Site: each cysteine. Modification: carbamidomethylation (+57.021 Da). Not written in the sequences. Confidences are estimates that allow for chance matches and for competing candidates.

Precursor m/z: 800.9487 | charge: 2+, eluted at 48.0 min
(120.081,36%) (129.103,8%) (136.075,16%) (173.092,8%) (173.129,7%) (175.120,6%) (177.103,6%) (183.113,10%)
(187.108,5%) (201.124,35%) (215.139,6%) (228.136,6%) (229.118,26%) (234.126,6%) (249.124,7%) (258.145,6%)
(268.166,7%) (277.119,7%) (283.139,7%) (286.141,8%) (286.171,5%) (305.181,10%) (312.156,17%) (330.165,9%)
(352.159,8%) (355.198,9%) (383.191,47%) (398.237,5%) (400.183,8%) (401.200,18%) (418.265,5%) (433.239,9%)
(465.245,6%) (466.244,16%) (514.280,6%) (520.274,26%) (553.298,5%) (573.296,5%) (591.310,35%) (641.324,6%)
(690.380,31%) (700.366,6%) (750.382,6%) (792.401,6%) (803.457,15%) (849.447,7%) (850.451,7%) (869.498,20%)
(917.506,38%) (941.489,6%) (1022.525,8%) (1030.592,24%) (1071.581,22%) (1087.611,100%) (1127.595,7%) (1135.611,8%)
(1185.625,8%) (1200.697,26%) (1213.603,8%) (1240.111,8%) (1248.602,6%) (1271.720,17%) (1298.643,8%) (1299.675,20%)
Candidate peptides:
1) N[Deamidated]LTALGLNLVASGGTAK (99%)
Chemical formula: C69H121N19O24; Calculated monoisotopic mass: 1599.8832 Da; Bonds covered: 11 of 16; Stretches of unproven order: N1-L2, G13-K17
Marked peaks:
433.239 → y5
520.274 → y6
591.310 → y7
690.380 → y8
803.457 → y9
917.506 → y10
1030.592 → y11
1087.611 → y12
1200.697 → y13
1271.720 → y14
229.118 → b2
330.165 → b3
401.200 → b4
514.280 → b5
129.103 → y1-H2O
573.296 → y7-H2O
312.156 → b3-H2O
383.191 → b4-H2O
553.298 → b6-H2O
201.124 → a2
173.092 → TA internal
215.139 → LT internal
228.136 → LN internal
258.145 → VAS internal
398.237 → LGLN internal

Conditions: The sample was prepared from Homo sapiens. The sample: run type: fraction series; strain: MHCC97H; material: cells; health: hepatocellular carcinoma; method: Q Exactive, data-dependent LC-MS/MS; fraction: fraction 17. Tandem mass spectra were obtained by HCD.